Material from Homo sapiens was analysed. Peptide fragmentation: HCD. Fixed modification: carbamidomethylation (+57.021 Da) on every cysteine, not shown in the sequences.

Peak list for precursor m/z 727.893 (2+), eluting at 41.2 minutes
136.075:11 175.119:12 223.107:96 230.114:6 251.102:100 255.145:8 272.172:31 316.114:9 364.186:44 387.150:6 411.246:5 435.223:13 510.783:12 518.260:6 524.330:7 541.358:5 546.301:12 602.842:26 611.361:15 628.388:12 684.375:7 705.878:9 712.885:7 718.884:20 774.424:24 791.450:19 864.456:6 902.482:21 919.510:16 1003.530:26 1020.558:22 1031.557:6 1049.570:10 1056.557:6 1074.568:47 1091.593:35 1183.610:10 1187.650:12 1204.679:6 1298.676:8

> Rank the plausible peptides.
SYIATQYSLRPR [high]

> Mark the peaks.
136.075 imm(Y) | 175.119 y(1) | 223.107 a(2) | 230.114 TQ internal | 251.102 b(2) | 255.145 y(2)-NH3 | 272.172 y(2) | 364.186 b(3) | 411.246 y(3)-NH3 | 435.223 b(4) | 510.783 y(8)^2 | 518.260 b(5)-H2O | 524.330 y(4)-NH3 | 541.358 y(4) | 546.301 y(9)^2 | 602.842 y(10)^2 | 611.361 y(5)-NH3 | 628.388 y(5) | 684.375 y(11)^2 | 718.884 precursor-H2O^2 | 774.424 y(6)-NH3 | 791.450 y(6) | 902.482 y(7)-NH3 | 919.510 y(7) | 1003.530 y(8)-NH3 | 1020.558 y(8) | 1074.568 y(9)-NH3 | 1091.593 y(9) | 1183.610 b(10) | 1187.650 y(10)-NH3 | 1204.679 y(10)

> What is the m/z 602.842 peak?
mz=602.842; ion=y(10)^2; description=the last 10 residues (IATQYSLRPR), charge 2+

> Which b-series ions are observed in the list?
b2, b3, b4 and b10.

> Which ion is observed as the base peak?
m/z 251.102: b(2), the first 2 residues (SY), charge 1+.

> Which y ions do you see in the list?
y1, y2, y4, y5, y6, y7, y8, y9, y10 and y11.